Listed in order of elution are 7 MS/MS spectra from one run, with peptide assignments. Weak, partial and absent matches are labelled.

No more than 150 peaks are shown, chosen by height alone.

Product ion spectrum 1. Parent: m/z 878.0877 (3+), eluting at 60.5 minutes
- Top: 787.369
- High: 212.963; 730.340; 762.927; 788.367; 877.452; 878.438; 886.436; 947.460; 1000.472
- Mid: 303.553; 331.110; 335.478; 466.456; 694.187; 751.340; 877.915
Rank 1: LYQAM(+15.99)QPVYTSGIYNVGPENQSR picked at isotope +1 [fairly confident, 90%]
Modified residues: oxidation on M5; Share of listed intensity explained: 52%; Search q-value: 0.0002; Protein match: Tensin 3 (TNS3, A0A3Q1MGZ2); Location: 434-456
Fragment matches: 787.369 y7 | 730.340 y6 | 788.367 y7 13C | 1000.472 y9 | 886.436 y8 | 947.460 b8 | 751.340 b6

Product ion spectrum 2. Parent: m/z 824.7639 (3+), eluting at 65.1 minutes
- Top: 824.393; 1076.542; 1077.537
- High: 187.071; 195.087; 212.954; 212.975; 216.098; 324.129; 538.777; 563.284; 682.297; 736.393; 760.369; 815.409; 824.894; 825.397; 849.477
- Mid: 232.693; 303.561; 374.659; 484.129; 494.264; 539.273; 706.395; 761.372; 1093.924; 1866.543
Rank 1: GHEVTVLISSASTIPNSSKPSTMK picked at isotope +1 [fairly confident, 90%]
Modified residues: none; Share of listed intensity explained: 40%; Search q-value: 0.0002
Fragment matches: 1076.542 y10 | 1077.537 y10 13C | 538.777 y10^2+ | 849.477 b8 | 736.393 b7 | 195.087 b2 | 324.129 b3 | 563.284 y5

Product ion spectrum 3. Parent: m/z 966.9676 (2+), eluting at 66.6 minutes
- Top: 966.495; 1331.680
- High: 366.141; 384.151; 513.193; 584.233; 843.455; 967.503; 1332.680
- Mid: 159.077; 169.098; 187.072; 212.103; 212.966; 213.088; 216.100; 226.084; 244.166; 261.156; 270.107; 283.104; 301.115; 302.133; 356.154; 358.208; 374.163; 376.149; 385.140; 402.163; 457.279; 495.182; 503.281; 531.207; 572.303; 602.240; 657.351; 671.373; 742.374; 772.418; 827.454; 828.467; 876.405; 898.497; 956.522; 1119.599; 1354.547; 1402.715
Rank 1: (+27.99)-NTGTEAPDYLATVDVNPK [fairly confident, 90%]
Modified residues: formylation on the N-terminus; Precursor error: +4.9 ppm; Share of listed intensity explained: 58%; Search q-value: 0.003; Protein match: Methanethiol oxidase (SELENBP1, Q2KJ32); Location: 35-52
Fragment matches: 1331.680 y12 | 513.193 b5-18 | 384.151 b4-18 | 1332.680 y12 13C | 843.455 y8 | 584.233 b6-18 | 402.163 b4 | 1402.715 y13 | 572.303 y5 | 772.418 y7 | 358.208 y3 | 244.166 y2 | 301.115 b3 | 457.279 y4 | 159.077 internal TG | 213.088 internal PD | 216.100 a2 | 283.104 b3-18 | 226.084 b2-18 | 212.103 internal NP | 671.373 y6 | 602.240 b6 | 531.207 b5 | 1119.599 y10 | 385.140 b4-17 | 376.149 internal PDY | 302.133 internal TEA | 169.098 internal AP

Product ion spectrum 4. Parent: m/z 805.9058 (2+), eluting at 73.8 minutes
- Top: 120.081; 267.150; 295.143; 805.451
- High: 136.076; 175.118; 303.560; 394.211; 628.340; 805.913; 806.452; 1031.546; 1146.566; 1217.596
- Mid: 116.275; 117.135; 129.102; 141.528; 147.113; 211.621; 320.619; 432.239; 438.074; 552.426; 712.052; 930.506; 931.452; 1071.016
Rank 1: FFVADTANEALE(+14.02)AAK [leaning, 75%]; alternatively FFVADTANE(+14.02)ALEAAK [doubtful, 10%]
Positional isomers that this scan does not fully resolve.
Protein match: Succinate--CoA ligase [GDP-forming] subunit beta, mitochondrial (SUCLG2, Q3MHX5); Location: 59-73
Fragment matches for the leading candidate: 295.143 b2 | 267.150 a2 | 120.081 immonium F | 1217.596 y12 | 394.211 b3 | 1146.566 y11 | 1031.546 y10 | 147.113 y1 | 930.506 y9 | 129.102 y1-18 | 432.239 y4

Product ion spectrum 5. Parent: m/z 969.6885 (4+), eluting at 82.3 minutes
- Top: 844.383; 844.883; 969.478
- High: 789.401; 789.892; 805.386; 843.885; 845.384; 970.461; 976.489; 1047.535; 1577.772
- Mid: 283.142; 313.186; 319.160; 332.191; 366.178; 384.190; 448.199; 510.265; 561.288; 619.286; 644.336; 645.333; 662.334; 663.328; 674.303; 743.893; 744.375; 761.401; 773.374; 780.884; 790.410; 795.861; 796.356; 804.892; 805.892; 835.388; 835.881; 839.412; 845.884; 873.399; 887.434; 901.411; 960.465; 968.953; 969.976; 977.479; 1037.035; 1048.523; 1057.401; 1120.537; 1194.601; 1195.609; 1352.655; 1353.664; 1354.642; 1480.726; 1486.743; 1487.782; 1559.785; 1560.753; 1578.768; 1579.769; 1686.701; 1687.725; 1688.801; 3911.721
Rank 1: QAIDDDC(+71.04)NQTGQM(+15.99)TAGFLDWPQGTFASQVTLEGDK picked at isotope +1 [leaning, 70%]; alternatively QAIDDDC(+71.04)NQTGQMTAGFLDW(+15.99)PQGTFASQVTLEGDK picked at isotope +1 [doubtful, 15%]
Positional isomers that this scan does not fully resolve.
Fragment matches for the leading candidate: 789.401 y15^2+ | 1047.535 y10 | 976.489 y9 | 1577.772 y15 | 1578.768 y15 13C | 1352.655 y13 | 662.334 y6 | 1353.664 y13 13C | 1194.601 y11 | 1195.609 y11 13C | 1559.785 y15-18 | 319.160 y3 | 761.401 y7 | 1057.401 b9-17 | 1579.769 y15 13C2 | 744.375 y7-17 | 561.288 y5 | 384.190 internal PQGT | 448.199 y4 | 283.142 internal PQG | 1480.726 y14 | 780.884 y15-17^2+ | 313.186 b3 | 1560.753 y15-17

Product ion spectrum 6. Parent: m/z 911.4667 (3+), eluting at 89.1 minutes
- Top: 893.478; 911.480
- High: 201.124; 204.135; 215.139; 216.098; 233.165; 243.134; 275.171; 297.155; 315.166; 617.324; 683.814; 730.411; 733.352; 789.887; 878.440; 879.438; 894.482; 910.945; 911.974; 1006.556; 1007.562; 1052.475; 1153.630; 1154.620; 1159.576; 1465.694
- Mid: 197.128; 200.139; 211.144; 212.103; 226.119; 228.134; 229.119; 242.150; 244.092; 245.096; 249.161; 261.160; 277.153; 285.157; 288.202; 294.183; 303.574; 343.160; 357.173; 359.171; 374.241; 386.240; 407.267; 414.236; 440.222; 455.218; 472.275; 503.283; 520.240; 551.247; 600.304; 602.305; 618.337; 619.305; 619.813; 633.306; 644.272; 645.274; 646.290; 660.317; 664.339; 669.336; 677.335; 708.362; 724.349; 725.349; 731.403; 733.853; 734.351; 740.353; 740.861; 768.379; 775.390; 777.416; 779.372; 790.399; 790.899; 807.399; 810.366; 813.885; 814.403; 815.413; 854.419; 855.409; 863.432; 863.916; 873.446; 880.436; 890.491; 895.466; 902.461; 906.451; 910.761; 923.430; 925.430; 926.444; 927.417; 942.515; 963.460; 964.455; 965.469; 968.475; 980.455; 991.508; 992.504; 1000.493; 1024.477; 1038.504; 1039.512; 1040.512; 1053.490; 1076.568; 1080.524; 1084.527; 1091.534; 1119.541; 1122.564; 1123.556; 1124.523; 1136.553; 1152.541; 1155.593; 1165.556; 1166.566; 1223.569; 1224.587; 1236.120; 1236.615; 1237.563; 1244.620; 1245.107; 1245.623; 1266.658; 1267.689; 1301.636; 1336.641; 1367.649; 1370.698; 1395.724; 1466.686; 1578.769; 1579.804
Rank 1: no reliable match

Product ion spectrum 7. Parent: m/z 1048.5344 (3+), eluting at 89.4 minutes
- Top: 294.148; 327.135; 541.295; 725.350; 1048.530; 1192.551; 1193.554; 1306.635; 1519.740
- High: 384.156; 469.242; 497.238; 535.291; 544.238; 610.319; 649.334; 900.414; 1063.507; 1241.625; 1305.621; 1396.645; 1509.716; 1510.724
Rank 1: YYGILDPSMIAN(+0.98)GLITLIEDDALNGAIM(+15.99)K picked at isotope +2 [fairly confident, 85%]
Modified residues: deamidation on N12 and oxidation on M28; Share of listed intensity explained: 64%; Protein match: 15-hydroxyprostaglandin dehydrogenase [NAD(+)] (HPGD, Q3T0C2); Location: 216-244
Fragment matches: 1192.551 y11 | 294.148 y2 | 1193.554 y11 13C | 725.350 b6 | 327.135 b2 | 469.242 a4 | 649.334 y6 | 497.238 b4 | 384.156 b3 | 1396.645 b13 | 1510.724 b14 13C | 1509.716 b14 | 610.319 b5 | 535.291 y5 | 1063.507 y10

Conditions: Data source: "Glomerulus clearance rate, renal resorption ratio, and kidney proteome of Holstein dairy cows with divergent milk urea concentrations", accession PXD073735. Sample species: Bos taurus. Proteins were digested with trypsin. Spectrometer: Q Exactive HF.